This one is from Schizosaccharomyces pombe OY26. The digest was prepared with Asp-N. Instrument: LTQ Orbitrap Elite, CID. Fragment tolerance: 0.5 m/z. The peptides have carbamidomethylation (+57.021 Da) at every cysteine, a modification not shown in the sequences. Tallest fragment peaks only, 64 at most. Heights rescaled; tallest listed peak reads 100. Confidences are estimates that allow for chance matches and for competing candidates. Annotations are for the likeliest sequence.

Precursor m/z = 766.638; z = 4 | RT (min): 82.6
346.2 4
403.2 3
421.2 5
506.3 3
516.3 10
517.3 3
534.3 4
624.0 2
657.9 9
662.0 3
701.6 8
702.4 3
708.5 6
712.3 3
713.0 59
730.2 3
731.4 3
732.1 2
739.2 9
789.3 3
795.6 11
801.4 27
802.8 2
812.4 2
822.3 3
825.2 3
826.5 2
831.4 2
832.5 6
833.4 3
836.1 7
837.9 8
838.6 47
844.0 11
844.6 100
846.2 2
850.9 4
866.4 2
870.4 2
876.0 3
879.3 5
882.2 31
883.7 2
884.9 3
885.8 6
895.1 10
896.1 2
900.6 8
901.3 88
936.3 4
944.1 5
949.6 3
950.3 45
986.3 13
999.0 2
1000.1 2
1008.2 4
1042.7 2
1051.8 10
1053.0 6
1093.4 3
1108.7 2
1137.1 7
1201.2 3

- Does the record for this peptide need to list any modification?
  No.

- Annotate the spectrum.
  346.2 = b3-18 | 403.2 = b4-18 | 421.2 = b4 | 516.3 = y5 | 517.3 = y5 13C | 534.3 = b5 | 657.9 = y19(3+) | 701.6 = y20(3+) | 739.2 = y21(3+) or b21-18(3+) | 801.4 = y23(3+) | 882.2 = y25(3+) | 884.9 = y17(2+) | 950.3 = y27(3+) | 986.3 = y19(2+) | 1051.8 = y20(2+) | 1093.4 = b10 | 1201.2 = y23(2+)

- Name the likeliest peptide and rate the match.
  * DTFGIEEGLMTTVHATTATQKTVDGPSKK, near certain

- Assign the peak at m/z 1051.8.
  m/z 1051.8 is labelled y20(2+), which refers to the last 20 residues (MTTVHATTATQKTVDGPSKK), charge 2+.

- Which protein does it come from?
  Glyceraldehyde-3-phosphate dehydrogenase 2 (gpd3, O43026), residues 166 to 194 (shared; other genes: 1).

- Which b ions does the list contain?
  b4, b5 and b10.

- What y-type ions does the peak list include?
  y5, y17, y19, y20, y23, y25 and y27.